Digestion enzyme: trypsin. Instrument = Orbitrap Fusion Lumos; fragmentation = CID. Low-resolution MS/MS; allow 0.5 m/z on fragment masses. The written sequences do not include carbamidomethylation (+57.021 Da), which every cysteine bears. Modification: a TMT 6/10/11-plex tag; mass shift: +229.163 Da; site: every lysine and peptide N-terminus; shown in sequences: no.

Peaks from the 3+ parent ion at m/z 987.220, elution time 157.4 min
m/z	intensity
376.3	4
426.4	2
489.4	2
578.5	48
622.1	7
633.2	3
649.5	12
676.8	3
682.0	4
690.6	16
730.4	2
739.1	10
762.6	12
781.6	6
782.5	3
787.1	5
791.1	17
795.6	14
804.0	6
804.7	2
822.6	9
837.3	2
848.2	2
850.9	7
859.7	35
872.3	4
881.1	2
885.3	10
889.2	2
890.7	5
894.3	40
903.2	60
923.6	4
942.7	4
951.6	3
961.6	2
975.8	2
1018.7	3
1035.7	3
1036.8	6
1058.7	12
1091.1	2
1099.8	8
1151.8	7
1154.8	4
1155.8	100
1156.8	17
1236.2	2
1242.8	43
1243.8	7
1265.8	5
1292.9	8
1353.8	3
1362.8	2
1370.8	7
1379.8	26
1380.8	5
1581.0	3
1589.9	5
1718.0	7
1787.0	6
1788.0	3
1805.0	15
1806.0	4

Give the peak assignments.
y1 at 376.3, y2 at 489.4, y8^2+ at 578.5, y9^2+ at 622.1, y3 at 649.5, b10^2+ at 690.6, b11^2+ at 739.1, y4 at 762.6, y12^2+ at 791.1, b12^2+ at 795.6, b5 at 822.6, b13^2+ at 859.7, y5 at 890.7, b14-H2O^2+ at 894.3, b14^2+ at 903.2, b6 at 923.6, b15-H2O^2+ at 942.7, b15^2+ at 951.6, y6 at 961.6, b7-H2O at 1018.7, b17^2+ at 1035.7, b7 at 1036.8, y7 at 1058.7, b18^2+ at 1099.8, b8 at 1151.8, y8 at 1155.8, y8 13C at 1156.8, b20^2+ at 1236.2, y9 at 1242.8, y9 13C at 1243.8, b9 at 1265.8, b21^2+ at 1292.9, y10-NH3 at 1353.8, y10 at 1370.8, b10 at 1379.8, b10 13C at 1380.8, y12 at 1581.0, b12 at 1589.9, b13 at 1718.0, b14-H2O at 1787.0, b14 at 1805.0, b14 13C at 1806.0

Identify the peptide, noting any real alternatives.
{"HLQTITLDNNPLQSPPAQICIK": 0.99}

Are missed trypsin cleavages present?
Zero missed sites.

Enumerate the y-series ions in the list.
y1, y2, y3, y4, y5, y6, y7, y8, y9, y10 and y12.